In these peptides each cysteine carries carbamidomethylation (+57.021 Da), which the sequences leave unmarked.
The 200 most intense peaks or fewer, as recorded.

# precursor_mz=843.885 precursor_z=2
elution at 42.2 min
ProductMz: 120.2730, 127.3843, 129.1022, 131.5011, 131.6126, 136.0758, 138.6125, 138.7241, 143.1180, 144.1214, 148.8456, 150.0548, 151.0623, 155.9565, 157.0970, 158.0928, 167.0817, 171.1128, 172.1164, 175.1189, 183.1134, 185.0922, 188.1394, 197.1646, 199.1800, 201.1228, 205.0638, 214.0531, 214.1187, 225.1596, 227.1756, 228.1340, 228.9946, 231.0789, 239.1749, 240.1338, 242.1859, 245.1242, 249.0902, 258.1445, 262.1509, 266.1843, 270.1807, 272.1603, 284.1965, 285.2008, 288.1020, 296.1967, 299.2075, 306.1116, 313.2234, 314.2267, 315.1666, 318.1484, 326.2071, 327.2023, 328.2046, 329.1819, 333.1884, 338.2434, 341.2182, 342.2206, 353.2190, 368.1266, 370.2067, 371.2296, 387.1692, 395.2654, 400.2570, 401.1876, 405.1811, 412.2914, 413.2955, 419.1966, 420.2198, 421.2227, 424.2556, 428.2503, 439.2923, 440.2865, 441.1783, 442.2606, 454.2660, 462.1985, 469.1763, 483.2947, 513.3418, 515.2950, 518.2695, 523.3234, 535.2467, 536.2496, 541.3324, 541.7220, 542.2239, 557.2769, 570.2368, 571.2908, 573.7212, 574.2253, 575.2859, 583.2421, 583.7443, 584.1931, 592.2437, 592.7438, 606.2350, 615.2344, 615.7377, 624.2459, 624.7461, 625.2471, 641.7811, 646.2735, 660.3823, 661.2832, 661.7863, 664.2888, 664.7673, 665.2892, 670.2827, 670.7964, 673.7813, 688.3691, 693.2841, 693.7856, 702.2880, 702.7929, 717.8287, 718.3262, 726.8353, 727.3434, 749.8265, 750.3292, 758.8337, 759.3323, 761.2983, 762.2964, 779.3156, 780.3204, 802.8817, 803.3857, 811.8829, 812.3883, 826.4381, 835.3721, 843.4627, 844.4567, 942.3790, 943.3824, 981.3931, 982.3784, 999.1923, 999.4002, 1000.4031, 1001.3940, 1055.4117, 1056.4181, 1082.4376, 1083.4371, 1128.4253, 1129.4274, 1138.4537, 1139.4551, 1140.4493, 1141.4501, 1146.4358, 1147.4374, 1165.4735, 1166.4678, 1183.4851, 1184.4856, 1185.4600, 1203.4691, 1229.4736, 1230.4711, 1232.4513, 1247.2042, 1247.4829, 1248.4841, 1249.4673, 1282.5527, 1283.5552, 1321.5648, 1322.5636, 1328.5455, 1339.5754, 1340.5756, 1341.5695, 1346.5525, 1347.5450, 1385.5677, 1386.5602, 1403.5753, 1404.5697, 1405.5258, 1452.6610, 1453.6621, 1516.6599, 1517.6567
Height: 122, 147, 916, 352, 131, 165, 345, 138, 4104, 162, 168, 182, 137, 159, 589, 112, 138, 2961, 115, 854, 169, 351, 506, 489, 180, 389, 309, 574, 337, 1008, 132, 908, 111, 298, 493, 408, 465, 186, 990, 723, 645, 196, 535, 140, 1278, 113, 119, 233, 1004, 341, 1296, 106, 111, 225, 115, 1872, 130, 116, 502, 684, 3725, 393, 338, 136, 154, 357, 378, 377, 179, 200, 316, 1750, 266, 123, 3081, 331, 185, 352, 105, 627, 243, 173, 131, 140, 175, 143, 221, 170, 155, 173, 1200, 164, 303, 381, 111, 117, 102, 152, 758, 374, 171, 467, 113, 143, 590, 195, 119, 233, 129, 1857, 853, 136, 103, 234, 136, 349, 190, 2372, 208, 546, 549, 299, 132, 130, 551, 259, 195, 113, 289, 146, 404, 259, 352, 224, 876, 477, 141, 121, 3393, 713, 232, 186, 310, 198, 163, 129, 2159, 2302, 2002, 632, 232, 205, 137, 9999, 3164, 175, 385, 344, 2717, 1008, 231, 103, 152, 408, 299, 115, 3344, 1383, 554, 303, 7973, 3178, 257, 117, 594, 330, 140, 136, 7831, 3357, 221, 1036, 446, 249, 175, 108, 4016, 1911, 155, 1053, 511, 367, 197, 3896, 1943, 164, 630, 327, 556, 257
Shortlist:
* GIIGVTM[Oxidation]GYDEDSASR (prob. 0.99)
Mods: oxidation on M7 | Elemental formula: C69H111N19O28S | Explained intensity: 82%
Identified fragments: 999.4002 is y9; 1183.4851 is y11-CH4SO; 1247.4829 is y11; 143.1180 is a2; 1339.5754 is y13-CH4SO; 1403.5753 is y13; 341.2182 is b4; 779.3156 is y7; 1248.4841 is y11 isotope; 1146.4358 is y10; 1184.4856 is y11-CH4SO isotope; 1000.4031 is y9 isotope; 420.2198 is y4; 171.1128 is b2; 1082.4376 is y10-CH4SO; 664.2888 is y6; 844.4567 is b9-CH4SO; 942.3790 is y8; 1404.5697 is y13 isotope; 1340.5756 is y13-CH4SO isotope; 624.2459 is y11^2+; 412.2914 is a5; 1147.4374 is y10 isotope; 313.2234 is a4; 284.1965 is b3; 535.2467 is y5; 1346.5525 is y12; 1282.5527 is y12-CH4SO; 1083.4371 is y10-CH4SO isotope; 249.0902 is internal-TM[Oxidation]; 129.1022 is internal-GV-CO; 758.8337 is y14^2+; 175.1189 is y1; 624.7461 is y11^2+ isotope; 573.7212 is y10^2+; 258.1445 is internal-GVT; 780.3204 is y7 isotope; 262.1509 is y2; 943.3824 is y8 isotope; 1452.6610 is y14-CH4SO; 440.2865 is b5; 1229.4736 is y11-H2O; 592.2437 is y11-CH4SO^2+; 157.0970 is internal-GV; 1516.6599 is y14; 693.2841 is y13-H2O^2+; 665.2892 is y6 isotope; 270.1807 is internal-IGV; 1347.5450 is y12 isotope; 333.1884 is y3; 759.3323 is y14^2+ isotope; 1283.5552 is y12-CH4SO isotope; 240.1338 is internal-GVT-H2O; 726.8353 is y14-CH4SO^2+; 342.2206 is b4 isotope; 201.1228 is internal-VT; 541.7220 is y10-CH4SO^2+; 574.2253 is y10^2+ isotope; 1385.5677 is y13-H2O; 371.2296 is internal-IGVT; 749.8265 is y14-H2O^2+; 306.1116 is internal-TM[Oxidation]G; 421.2227 is y4 isotope; 1230.4711 is y11-H2O isotope; 1453.6621 is y14-CH4SO isotope; 405.1811 is internal-GVTM[Oxidation]; 811.8829 is precursor-CH4SO^2+; 205.0638 is internal-M[Oxidation]G; 541.3324 is b6; 231.0789 is internal-TM[Oxidation]-H2O; 413.2955 is a5 isotope; 727.3434 is y14-CH4SO^2+ isotope; 693.7856 is y13-H2O^2+ isotope; 1517.6567 is y14 isotope; 646.2735 is y6-H2O; 615.2344 is y11-H2O^2+; 981.3931 is y9-H2O; 1128.4253 is y10-H2O; 750.3292 is y14-H2O^2+ isotope; 513.3418 is a6; 982.3784 is y9-NH3; 812.3883 is precursor-CH4SO^2+ isotope; 1386.5602 is y13-H2O isotope; 266.1843 is b3-H2O; 702.2880 is y13^2+; 592.7438 is y11-CH4SO^2+ isotope; 245.1242 is y2-NH3; 199.1800 is internal-II-CO; 469.1763 is internal-TM[Oxidation]GY; 523.3234 is b6-H2O; 183.1134 is internal-VT-H2O; 136.0758 is immonium Y; 536.2496 is y5 isotope; 144.1214 is a2 isotope; 1341.5695 is y13-CH4SO 2nd isotope; 761.2983 is y7-H2O; 625.2471 is y11^2+ 2nd isotope; 368.1266 is internal-M[Oxidation]GY; 673.7813 is y12^2+; 227.1756 is internal-II; 688.3691 is b7; 835.3721 is precursor-NH3^2+; 615.7377 is y11-H2O^2+ isotope; 762.2964 is y7-H2O isotope; 288.1020 is internal-TM[Oxidation]G-H2O; 172.1164 is b2 isotope; 702.7929 is y13^2+ isotope; 285.2008 is b3 isotope; 158.0928 is y1-NH3; 542.2239 is y10-CH4SO^2+ isotope; 1328.5455 is y12-H2O; 314.2267 is a4 isotope; 1129.4274 is y10-H2O isotope; 641.7811 is y12-CH4SO^2+

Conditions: Sample details: organism: Metallosphaera javensis and Candidatus Micrarchaeota ARM-1; material: whole cells; treatment: co-culture with symbiont ARM-1. Enzyme used for proteolysis: trypsin. These are HCD spectra acquired on Orbitrap Exploris 480.